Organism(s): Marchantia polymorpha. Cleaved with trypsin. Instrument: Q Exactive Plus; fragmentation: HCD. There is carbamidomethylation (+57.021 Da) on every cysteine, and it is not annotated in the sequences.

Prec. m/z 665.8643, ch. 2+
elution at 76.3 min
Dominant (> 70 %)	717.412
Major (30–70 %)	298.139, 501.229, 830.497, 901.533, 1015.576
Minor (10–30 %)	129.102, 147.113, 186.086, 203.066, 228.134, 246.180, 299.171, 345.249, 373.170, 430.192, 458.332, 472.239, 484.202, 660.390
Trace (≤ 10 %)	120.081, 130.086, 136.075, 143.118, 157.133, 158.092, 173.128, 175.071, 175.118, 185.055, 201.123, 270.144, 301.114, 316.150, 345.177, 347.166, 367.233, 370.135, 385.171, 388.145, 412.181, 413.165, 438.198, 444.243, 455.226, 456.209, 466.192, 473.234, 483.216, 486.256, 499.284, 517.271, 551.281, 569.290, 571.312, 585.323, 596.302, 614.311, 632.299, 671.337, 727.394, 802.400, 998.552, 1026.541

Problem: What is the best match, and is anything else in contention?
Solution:
#1 DSLNAIGSDIVVK 0.99

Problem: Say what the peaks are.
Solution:
147.113: y(1)
246.180: y(2)
345.249: y(3)
458.332: y(4)
660.390: y(6)
717.412: y(7)
830.497: y(8)
901.533: y(9)
1015.576: y(10)
203.066: b(2)
316.150: b(3)
430.192: b(4)
501.229: b(5)
614.311: b(6)
671.337: b(7)
129.102: y(1)-H2O
130.086: y(1)-NH3
998.552: y(10)-NH3
499.284: y(10)-H2O²⁺
185.055: b(2)-H2O
298.139: b(3)-H2O
412.181: b(4)-H2O
413.165: b(4)-NH3
483.216: b(5)-H2O
484.202: b(5)-NH3
596.302: b(6)-H2O
175.071: a(2)
473.234: a(5)
158.092: internal NA-CO
173.128: internal SL-CO
186.086: internal NA
201.123: internal SL
228.134: internal LN
299.171: internal LNA
373.170: internal IGSD

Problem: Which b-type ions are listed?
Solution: b2, b3, b4, b5, b6 and b7.

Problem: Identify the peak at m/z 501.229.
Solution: m/z 501.229 represents b(5), namely the first 5 residues (DSLNA), charge 1+.